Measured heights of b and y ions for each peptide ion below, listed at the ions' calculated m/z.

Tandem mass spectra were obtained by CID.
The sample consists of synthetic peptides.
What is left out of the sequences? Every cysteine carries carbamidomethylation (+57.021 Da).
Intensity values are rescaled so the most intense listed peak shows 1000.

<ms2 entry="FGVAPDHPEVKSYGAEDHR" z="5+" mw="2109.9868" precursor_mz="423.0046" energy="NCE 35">
<mass>143.073 156.593 175.119 186.087 205.097 214.106 278.627 283.128 304.166 312.139 312.178 314.146 342.657 354.837 362.674 375.203 387.860 393.205 411.201 424.188 427.205 430.874 463.225 467.704 472.255 475.722 476.570 495.577 508.911 519.256 525.256 531.752 547.253 556.247 562.270 579.604 581.286 587.282 589.304 600.613 627.284 636.306 646.299 655.313 684.306 694.334 714.351 724.341 762.863 778.381 820.377 821.394 842.902 847.369 868.903 904.422 934.401 950.437 1049.505 1062.496 1177.600</mass>
<intensity>23 27 20 3 151 56 5 4 64 134 134 8 56 4 18 31 258 18 27 1 8 52 197 65 8 71 12 14 60 17 10 12 32 22 28 1000 27 9 20 18 11 3 3 1 13 35 26 6 12 1 3 1 1 2 1 1 3 1 3 1 1</intensity>
<ion>"y3+++" "y2++" "y1+" "y4+++" "b2+" "y3++" "y4++" "y7+++" "b3+" "y8+++" "y2+" "y5++" "y6++" "y9+++" "b7++" "b4+" "y10+++" "b11+++" "b8++" "y7++" "y3+" "y11+++" "y12+++" "y8++" "b5+" "b9++" "b13+++" "b14+++" "y13+++" "b15+++" "b10++" "y9++" "y14+++" "y4+" "b16+++" "y15+++" "y10++" "b6+" "b11++" "b17+++" "y5+" "y17+++" "b18+++" "y18+++" "y6+" "y12++" "b13++" "b7+" "y13++" "b15++" "y14++" "b8+" "b16++" "y7+" "y15++" "y16++" "y8+" "b9+" "b10+" "y9+" "b11+"</ion>
</ms2>

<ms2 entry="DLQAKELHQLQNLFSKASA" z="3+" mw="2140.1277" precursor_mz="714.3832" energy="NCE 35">
<mass>229.118 232.129 248.124 343.179 357.177 362.205 376.219 419.227 428.214 463.251 468.251 483.256 532.280 556.309 588.822 603.828 610.320 652.852 672.357 685.352 723.404 728.899 766.415 793.420 798.436 837.446 839.949 857.468 883.465 892.986 935.495 947.513 957.016 965.505 983.031 1013.558 1026.547 1063.553 1078.589 1176.637 1206.648 1304.696 1343.707 1418.739 1456.791 1531.823 1678.891 1765.923</mass>
<intensity>74 1 35 10 212 14 124 11 203 236 165 19 728 80 382 66 631 658 406 1000 138 122 870 141 273 471 841 330 577 681 461 570 124 356 653 33 144 90 302 103 104 26 5 8 6 8 1 2</intensity>
<ion>"b2+" "y5++" "y3+" "b6++" "b3+" "y7++" "y4+" "y8++" "b4+" "y5+" "b8++" "y9++" "b9++" "b5+" "b10++" "y11++" "y6+" "b11++" "y12++" "b6+" "y7+" "y13++" "b13++" "y14++" "b7+" "y8+" "b14++" "y15++" "b15++" "y16++" "b8+" "b16++" "y17++" "y9+" "b17++" "y18++" "b18++" "b9+" "y10+" "b10+" "y11+" "b11+" "y12+" "b12+" "y13+" "b13+" "b14+" "b15+"</ion>
</ms2>

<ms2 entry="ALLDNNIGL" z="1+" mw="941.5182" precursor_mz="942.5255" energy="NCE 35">
<mass>298.213 413.239 416.250 527.282 530.293 641.325 645.320 754.409 758.404 811.431 871.488</mass>
<intensity>6 47 5 50 33 243 40 1000 139 160 6</intensity>
<ion>"b3+" "b4+" "y4+" "b5+" "y5+" "b6+" "y6+" "b7+" "y7+" "b8+" "y8+"</ion>
</ms2>